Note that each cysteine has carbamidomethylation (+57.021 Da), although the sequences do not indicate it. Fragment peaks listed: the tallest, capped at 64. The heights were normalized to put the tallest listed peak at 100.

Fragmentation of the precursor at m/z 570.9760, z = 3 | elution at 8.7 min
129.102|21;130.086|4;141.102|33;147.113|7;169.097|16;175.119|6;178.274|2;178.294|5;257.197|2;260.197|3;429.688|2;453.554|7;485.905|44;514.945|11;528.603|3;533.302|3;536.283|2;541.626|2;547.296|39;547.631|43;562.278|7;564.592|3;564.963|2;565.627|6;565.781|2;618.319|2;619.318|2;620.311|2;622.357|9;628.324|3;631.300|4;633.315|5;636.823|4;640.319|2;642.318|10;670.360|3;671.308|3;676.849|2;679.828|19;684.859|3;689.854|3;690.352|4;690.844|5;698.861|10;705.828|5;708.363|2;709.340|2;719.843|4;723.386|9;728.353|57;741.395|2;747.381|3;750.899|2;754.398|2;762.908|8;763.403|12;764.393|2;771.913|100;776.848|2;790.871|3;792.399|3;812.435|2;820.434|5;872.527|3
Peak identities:
  129.102 y1-H2O
  130.086 y1-NH3
  141.102 a2
  147.113 y1
  169.097 b2
  260.197 y2
  514.945 y13+++
  547.296 y14+++
  547.631 y14+++ isotope
  564.963 parent-H2O+++
  622.357 y10++
  723.386 y12++
  762.908 y13-H2O++
  763.403 y13-NH3++
  771.913 y13++
  820.434 y14++
  872.527 y7
Peptide matches:
#1 APPSDKQDRINQTIK (firm, 99%)
Elemental formula: C72H123N23O25; Monoisotopic mass: 1709.9060 Da; Organism: Mus musculus; Observed mass: 1709.906 Da; Residues the ladder does not order: S4-D5, K6-D8, R9-T13

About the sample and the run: Sample: Mus musculus. Sample details: material: chromatoid body from testis; genotype: control (Smg6 floxed, Ngn3-Cre negative); extract: DDX4 immunoprecipitation (chromatoid body isolation). The sample was digested using trypsin. Instrument: LTQ Orbitrap Elite; fragmentation: HCD.